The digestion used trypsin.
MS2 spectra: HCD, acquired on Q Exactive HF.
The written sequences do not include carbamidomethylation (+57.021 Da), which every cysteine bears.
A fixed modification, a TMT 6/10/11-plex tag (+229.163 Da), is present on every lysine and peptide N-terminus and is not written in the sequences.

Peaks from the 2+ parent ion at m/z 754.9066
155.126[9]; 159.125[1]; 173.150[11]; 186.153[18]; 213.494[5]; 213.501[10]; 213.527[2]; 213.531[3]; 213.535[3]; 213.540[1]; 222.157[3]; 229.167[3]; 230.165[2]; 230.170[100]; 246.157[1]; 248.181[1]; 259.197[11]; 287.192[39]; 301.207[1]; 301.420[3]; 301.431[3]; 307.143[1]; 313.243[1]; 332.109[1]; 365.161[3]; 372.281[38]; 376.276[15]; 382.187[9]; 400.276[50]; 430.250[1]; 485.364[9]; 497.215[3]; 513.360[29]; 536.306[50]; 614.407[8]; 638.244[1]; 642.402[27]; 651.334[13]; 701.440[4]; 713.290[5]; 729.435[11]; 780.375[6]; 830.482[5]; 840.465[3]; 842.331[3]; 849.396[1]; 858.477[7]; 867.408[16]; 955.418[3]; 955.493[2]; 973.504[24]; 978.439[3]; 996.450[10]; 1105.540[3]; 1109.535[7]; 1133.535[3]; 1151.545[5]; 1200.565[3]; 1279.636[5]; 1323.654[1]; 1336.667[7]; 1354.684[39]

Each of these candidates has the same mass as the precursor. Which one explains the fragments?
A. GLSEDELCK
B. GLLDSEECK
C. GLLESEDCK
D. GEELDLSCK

Answer: C (GLLESEDCK). b and y ions matched to peaks: 7 for A, 9 for B, 15 for C and 5 for D.

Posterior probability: 0.99
Peak identities:
230.170	whole tag
259.197	a(1)
287.192	b(1)
332.109	int. SED
372.281	a(2)
376.276	y(1)
400.276	b(2)
485.364	a(3)
513.360	b(3)
536.306	y(2)
614.407	a(4)
642.402	b(4)
651.334	y(3)
701.440	a(5)
729.435	b(5)
780.375	y(4)
830.482	a(6)
840.465	b(6)-H2O
849.396	y(5)-H2O
858.477	b(6)
867.408	y(5)
955.493	b(7)-H2O
973.504	b(7)
978.439	y(6)-H2O
996.450	y(6)
1105.540	a(8)
1109.535	y(7)
1133.535	b(8)